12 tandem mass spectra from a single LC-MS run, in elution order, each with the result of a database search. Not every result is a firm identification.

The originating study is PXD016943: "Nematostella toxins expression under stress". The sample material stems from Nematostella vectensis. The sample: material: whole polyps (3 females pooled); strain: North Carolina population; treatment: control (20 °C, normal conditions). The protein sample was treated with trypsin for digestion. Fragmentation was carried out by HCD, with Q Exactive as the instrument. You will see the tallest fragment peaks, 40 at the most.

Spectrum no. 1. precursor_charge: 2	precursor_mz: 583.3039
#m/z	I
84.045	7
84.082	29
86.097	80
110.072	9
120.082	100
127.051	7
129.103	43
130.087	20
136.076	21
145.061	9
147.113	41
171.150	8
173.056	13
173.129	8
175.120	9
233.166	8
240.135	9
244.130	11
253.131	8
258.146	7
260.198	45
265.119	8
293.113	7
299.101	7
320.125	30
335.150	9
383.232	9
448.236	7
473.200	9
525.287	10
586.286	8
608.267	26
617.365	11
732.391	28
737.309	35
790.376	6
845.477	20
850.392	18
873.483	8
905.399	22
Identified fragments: {"147.11": "y1", "260.20": "y2", "617.37": "y5", "732.39": "y6", "845.48": "y7", "525.29": "y9^2", "173.06": "b2", "320.13": "b3", "790.38": "b7", "905.40": "b8", "129.10": "y1-H2O", "130.09": "y1-NH3", "145.06": "a2", "244.13": "internal-DK", "473.20": "internal-DKND", "84.08": "K-NH3 immonium", "86.10": "L/I immonium", "120.08": "F immonium"}
Leading candidate: DGFIDKNDLK at M+1 [99%]
Calculated monoisotopic mass: 1163.5823 Da | Intensity explained: 69% | Cleavages seen: 8 of 9 | From protein: EF-hand domain-containing protein (NEMVEDRAFT_v1g184228, A7S0P5) | Residues: 22-31

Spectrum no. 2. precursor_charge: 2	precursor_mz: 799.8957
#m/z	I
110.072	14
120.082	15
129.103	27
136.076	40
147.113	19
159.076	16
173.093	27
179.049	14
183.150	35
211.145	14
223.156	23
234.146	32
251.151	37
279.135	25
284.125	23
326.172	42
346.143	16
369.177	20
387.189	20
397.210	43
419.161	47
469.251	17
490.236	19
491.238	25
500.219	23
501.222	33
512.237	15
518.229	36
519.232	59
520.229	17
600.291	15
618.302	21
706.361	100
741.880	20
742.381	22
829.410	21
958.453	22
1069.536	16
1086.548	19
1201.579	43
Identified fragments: {"147.11": "y1", "234.15": "y2", "829.41": "y7", "958.45": "y8", "706.36": "y12^2", "741.88": "y13^2", "284.13": "b3", "397.21": "b4", "512.24": "b5", "1086.55": "b10", "1201.58": "b11", "129.10": "y1-H2O", "159.08": "a2", "183.15": "internal-PI-CO", "211.15": "internal-PI", "326.17": "internal-PID", "120.08": "F immonium", "136.08": "Y immonium", "742.38": "y13^2 M+1"}
Leading candidate: DAPIDKEGFLDYSK at M+1 [99%]
Calculated monoisotopic mass: 1596.7672 Da | Intensity explained: 52% | Cleavages seen: 11 of 13 | From protein: EF-hand domain-containing protein (NEMVEDRAFT_v1g240868, A7RUY1) | Residues: 144-157

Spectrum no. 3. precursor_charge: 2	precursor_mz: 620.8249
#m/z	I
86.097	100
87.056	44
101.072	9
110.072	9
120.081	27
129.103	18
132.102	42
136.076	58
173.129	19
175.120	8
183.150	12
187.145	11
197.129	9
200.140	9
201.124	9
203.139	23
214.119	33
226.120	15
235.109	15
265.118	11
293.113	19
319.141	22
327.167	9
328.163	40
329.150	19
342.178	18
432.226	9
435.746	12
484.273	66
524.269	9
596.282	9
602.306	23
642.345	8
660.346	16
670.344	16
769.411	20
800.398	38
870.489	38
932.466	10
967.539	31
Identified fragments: {"342.18": "y3", "800.40": "y7", "214.12": "b2", "328.16": "b3", "596.28": "internal-PVFDH", "86.10": "L/I immonium", "87.06": "N immonium", "110.07": "H immonium", "120.08": "F immonium"}
Leading candidate: VNNIPVFDHSV [60%]

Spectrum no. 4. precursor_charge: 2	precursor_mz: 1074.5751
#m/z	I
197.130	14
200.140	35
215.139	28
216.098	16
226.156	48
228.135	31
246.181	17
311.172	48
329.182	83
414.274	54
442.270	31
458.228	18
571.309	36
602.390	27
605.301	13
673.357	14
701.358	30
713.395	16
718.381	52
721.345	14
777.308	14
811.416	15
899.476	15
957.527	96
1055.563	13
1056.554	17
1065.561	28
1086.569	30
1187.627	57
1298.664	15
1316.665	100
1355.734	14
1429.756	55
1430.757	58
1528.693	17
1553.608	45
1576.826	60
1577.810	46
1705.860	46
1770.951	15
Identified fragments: {"246.18": "y2", "602.39": "y5", "957.53": "y8", "1086.57": "y9", "1187.63": "y10", "1316.67": "y11", "1429.76": "y12", "1576.83": "y13", "1705.86": "y14", "215.14": "b2", "329.18": "b3", "442.27": "b4", "571.31": "b5", "718.38": "b6", "1298.66": "y11-H2O", "197.13": "b2-H2O", "311.17": "b3-H2O", "701.36": "b6-NH3", "1528.69": "b13-NH3", "414.27": "a4", "1065.56": "prec-NH3^2", "200.14": "internal-NI-CO", "216.10": "internal-TN", "228.14": "internal-NI", "458.23": "internal-TNIE", "1430.76": "y12 M+1"}
Leading candidate: LTNIEFIETEPEEKEVVK at M+1 [99%]
Calculated monoisotopic mass: 2146.1045 Da | Intensity explained: 78% | Cleavages seen: 11 of 17

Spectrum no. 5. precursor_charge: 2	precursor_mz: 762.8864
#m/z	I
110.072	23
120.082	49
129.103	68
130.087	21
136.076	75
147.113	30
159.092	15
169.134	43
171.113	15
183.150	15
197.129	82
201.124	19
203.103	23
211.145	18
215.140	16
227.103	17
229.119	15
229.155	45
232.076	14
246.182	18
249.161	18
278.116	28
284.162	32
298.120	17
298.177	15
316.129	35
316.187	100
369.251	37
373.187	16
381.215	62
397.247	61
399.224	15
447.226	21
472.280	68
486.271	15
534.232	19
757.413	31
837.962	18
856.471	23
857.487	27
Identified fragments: {"147.11": "y1", "246.18": "y2", "472.28": "y4", "757.41": "y7", "856.47": "y8", "278.12": "b3", "129.10": "y1-H2O", "130.09": "y1-NH3", "229.16": "y2-NH3", "399.22": "internal-EIVG", "136.08": "Y immonium"}
Leading candidate: GGYM[+15.9949]EIVGLDPEVK at M+2 [85%]
Calculated monoisotopic mass: 1521.7385 Da | Intensity explained: 33% | Cleavages seen: 6 of 13 | From protein: alanine transaminase (NEMVEDRAFT_v1g236165, A7T0S1) | Residues: 323-336

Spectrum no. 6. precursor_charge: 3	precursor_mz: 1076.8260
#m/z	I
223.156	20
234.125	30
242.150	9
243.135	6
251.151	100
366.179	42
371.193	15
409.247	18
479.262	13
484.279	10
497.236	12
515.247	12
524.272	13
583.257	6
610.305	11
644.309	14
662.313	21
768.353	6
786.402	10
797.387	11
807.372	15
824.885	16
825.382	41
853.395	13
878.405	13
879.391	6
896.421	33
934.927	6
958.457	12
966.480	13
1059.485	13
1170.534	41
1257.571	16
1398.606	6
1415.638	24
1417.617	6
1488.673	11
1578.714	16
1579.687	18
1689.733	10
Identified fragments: {"409.25": "y3", "524.27": "y4", "786.40": "y6", "958.46": "y8", "1170.53": "y10", "1257.57": "y11", "1415.64": "y13", "1578.71": "y14", "1488.67": "y26^2", "251.15": "b2", "366.18": "b3", "479.26": "b4", "610.31": "b5", "853.40": "b7", "966.48": "b8", "824.89": "b14^2", "934.93": "b16^2", "1398.61": "y13-NH3", "1689.73": "y15-NH3", "223.16": "a2", "825.38": "b14^2 M+1"}
Leading candidate: LHDIMENIHGTC[+57.0215]VQYGTSPDGDYVDYVK at M+2 [98%]
Calculated monoisotopic mass: 3225.4383 Da | Intensity explained: 64% | Cleavages seen: 15 of 27 | From protein: Glutamate dehydrogenase (NEMVEDRAFT_v1g227888, A7RFX2) | Residues: 408-435

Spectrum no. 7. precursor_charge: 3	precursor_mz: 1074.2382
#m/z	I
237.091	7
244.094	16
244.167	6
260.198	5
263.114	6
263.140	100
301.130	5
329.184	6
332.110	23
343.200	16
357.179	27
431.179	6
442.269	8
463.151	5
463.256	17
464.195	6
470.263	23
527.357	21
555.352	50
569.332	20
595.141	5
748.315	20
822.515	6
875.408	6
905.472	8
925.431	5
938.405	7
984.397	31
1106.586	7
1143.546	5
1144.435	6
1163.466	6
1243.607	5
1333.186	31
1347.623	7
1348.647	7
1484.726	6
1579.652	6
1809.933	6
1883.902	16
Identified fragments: {"260.20": "y2", "244.17": "y4^2", "1106.59": "y10", "1809.93": "y16", "905.47": "y16^2", "1333.19": "y25^2", "343.20": "b3", "442.27": "b4", "555.35": "b5", "822.52": "b8", "527.36": "a5", "329.18": "internal-TNL", "332.11": "internal-ESD", "357.18": "internal-DQL", "470.26": "internal-DQLL"}
Leading candidate: KVDVIPVAIGSESDPDQLLHTTSDNTNLIK at M+1 [90%]
Calculated monoisotopic mass: 3218.6671 Da | Intensity explained: 42% | Cleavages seen: 8 of 29 | From protein: VWFA domain-containing protein (NEMVEDRAFT_v1g207953, A7S7E3) | Residues: 620-649

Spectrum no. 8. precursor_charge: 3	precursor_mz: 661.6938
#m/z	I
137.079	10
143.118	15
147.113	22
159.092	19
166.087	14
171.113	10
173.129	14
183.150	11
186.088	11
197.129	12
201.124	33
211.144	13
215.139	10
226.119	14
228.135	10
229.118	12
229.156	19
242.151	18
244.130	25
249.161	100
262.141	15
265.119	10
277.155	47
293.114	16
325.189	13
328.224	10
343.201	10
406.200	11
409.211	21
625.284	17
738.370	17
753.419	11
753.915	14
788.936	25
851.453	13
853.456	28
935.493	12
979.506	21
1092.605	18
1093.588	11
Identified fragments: {"147.11": "y1", "262.14": "y2", "409.21": "y3", "625.28": "y5", "738.37": "y6", "851.45": "y7", "979.51": "y8", "1092.61": "y9", "753.42": "y13^2", "788.94": "y14^2", "853.46": "y15^2", "277.16": "b2", "406.20": "b3", "244.13": "y2-H2O", "249.16": "a2", "143.12": "internal-GI-CO", "171.11": "internal-GI", "197.13": "internal-LT-H2O", "201.12": "internal-ID-CO", "215.14": "internal-LT", "229.12": "internal-ID", "242.15": "internal-IQ", "265.12": "internal-YE-CO", "293.11": "internal-YE", "328.22": "internal-ILT", "753.92": "y13^2 M+1"}
Leading candidate: IYEAGIDKIQILTDFDK at M+1 [99%]
Calculated monoisotopic mass: 1981.0408 Da | Intensity explained: 75% | Cleavages seen: 11 of 16 | From protein: 5'-nucleotidase (NEMVEDRAFT_v1g243427, A7S7S9) | Residues: 61-77

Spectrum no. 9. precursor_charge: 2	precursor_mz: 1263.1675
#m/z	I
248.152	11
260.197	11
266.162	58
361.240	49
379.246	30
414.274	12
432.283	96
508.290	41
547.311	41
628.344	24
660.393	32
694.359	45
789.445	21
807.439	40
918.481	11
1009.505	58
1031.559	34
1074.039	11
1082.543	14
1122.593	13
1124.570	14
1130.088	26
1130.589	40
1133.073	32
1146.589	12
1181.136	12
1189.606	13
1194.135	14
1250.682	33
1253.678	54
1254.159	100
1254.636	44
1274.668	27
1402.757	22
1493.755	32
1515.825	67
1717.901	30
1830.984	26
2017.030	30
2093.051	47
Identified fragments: {"260.20": "y2", "361.24": "y3", "432.28": "y4", "547.31": "y5", "660.39": "y6", "789.45": "y7", "918.48": "y8", "1031.56": "y9", "1146.59": "y10", "1274.67": "y11", "1402.76": "y12", "1515.83": "y13", "1717.90": "y15", "1830.98": "y16", "2017.03": "y18", "1130.09": "y20^2", "1194.14": "y21^2", "266.16": "b2", "379.25": "b3", "508.29": "b4", "694.36": "b6", "807.44": "b7", "1009.51": "b9", "1122.59": "b10", "1250.68": "b11", "1493.76": "b13", "2093.05": "b18", "1082.54": "b19^2", "1133.07": "b20^2", "1189.61": "b21^2", "414.27": "y4-H2O", "248.15": "b2-H2O", "1074.04": "b19-NH3^2", "1124.57": "b20-NH3^2", "1253.68": "prec-H2O^2", "1254.16": "prec-NH3^2", "1130.59": "y20^2 M+1"}
Leading candidate: HKLEGEISDLKQDIEELDATLK at M+1 [99%]
Calculated monoisotopic mass: 2523.3068 Da | Intensity explained: 94% | Cleavages seen: 19 of 21 | From protein: Myosin motor domain-containing protein (NEMVEDRAFT_v1g60683, A7RUF8) | Residues: 223-244

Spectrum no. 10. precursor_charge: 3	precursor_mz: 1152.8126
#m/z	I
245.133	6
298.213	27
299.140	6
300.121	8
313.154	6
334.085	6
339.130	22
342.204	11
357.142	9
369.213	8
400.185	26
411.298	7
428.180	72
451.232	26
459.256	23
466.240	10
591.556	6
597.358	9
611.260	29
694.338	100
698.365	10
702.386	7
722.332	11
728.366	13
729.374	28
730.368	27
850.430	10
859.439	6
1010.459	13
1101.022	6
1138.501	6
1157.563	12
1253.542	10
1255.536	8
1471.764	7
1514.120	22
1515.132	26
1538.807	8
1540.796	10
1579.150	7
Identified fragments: {"466.24": "y3", "694.34": "y5", "850.43": "y7", "1010.46": "y8", "1253.54": "y11", "300.12": "b3", "357.14": "b4", "428.18": "b5", "339.13": "b4-H2O", "400.19": "a5", "313.15": "internal-PSGA", "611.26": "internal-PGDGFH"}
Leading candidate: DPSGAPGDGFHPWWGDFGDDSGGEC[+57.0215]GVPMYQR at M+3 [90%]
Calculated monoisotopic mass: 3452.3887 Da | Intensity explained: 47% | Cleavages seen: 8 of 31 | From protein: Purple acid phosphatase (NEMVEDRAFT_v1g136508, A7SXA0) | Residues: 315-346

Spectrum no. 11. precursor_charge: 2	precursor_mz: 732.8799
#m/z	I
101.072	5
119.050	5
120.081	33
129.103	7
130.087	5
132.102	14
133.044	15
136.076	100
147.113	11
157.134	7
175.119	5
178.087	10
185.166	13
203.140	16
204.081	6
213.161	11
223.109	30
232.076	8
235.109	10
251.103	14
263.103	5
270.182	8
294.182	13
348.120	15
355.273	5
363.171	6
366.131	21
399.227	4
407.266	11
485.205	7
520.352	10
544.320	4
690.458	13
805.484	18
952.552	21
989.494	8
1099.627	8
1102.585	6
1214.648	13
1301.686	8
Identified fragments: {"147.11": "y1", "294.18": "y2", "407.27": "y3", "520.35": "y4", "690.46": "y6", "805.48": "y7", "952.55": "y8", "1099.63": "y9", "1214.65": "y10", "1301.69": "y11", "251.10": "b2", "366.13": "b3", "129.10": "y1-H2O", "130.09": "y1-NH3", "348.12": "b3-H2O", "223.11": "a2", "235.11": "internal-DF-CO", "263.10": "internal-DF", "399.23": "internal-DGII", "120.08": "F immonium", "136.08": "Y immonium"}
Leading candidate: YSDFFDGIILFK [99%]
Calculated monoisotopic mass: 1463.7337 Da | Intensity explained: 70% | Cleavages seen: 10 of 11 | From protein: Uncharacterized protein (NEMVEDRAFT_v1g167354, A7S7E1) | Residues: 430-441

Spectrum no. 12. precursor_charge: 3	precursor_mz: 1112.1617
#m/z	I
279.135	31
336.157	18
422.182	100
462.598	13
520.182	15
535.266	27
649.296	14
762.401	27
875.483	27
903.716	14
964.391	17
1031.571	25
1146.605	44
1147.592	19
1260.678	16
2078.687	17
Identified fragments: {"422.18": "y3", "535.27": "y4", "762.40": "y6", "875.48": "y7", "1031.57": "y9", "1146.61": "y10", "964.39": "b8"}
Leading candidate: ESPFDC[+57.0215]EVQGDC[+57.0215]GYAVEMIDGVIQVISC[+57.0215]R at M+1 [50%] / ESPFDC[+57.0215]EVQ[+0.9840]GDC[+57.0215]GYAVEMIDGVIQVISC[+57.0215]R [5%]